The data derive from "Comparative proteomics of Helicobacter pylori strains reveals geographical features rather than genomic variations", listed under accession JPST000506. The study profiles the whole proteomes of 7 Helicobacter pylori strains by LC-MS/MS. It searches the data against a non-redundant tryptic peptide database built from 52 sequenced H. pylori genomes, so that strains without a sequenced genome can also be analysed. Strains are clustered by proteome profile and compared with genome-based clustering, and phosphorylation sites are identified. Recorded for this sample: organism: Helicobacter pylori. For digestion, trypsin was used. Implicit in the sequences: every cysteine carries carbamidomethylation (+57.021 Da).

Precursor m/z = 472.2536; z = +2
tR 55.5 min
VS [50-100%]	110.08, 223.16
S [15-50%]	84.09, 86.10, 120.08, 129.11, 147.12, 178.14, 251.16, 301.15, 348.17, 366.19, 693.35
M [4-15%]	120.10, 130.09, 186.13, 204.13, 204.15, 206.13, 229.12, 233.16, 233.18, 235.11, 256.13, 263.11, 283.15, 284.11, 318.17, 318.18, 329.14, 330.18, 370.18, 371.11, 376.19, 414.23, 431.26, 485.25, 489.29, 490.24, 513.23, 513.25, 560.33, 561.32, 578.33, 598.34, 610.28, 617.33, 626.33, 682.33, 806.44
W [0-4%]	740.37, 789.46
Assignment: HIDFINGK
Confidence: 99%
Competing matches: -
PTMs: none | Molecular formula: C43H66N12O12 | Calculated mass: 942.4923 Da | Cleavages seen: 6 of 7
Identified fragments: 204.13 y(2) | 318.18 y(3) | 431.26 y(4) | 578.33 y(5) | 693.35 y(6) | 806.44 y(7) | 513.25 b(4) | 626.33 b(5) | 740.37 b(6) | 301.15 y(3)-NH3 | 414.23 y(4)-NH3 | 348.17 b(3)-H2O | 223.16 a(2) | 485.25 a(4) | 120.08 imm(F)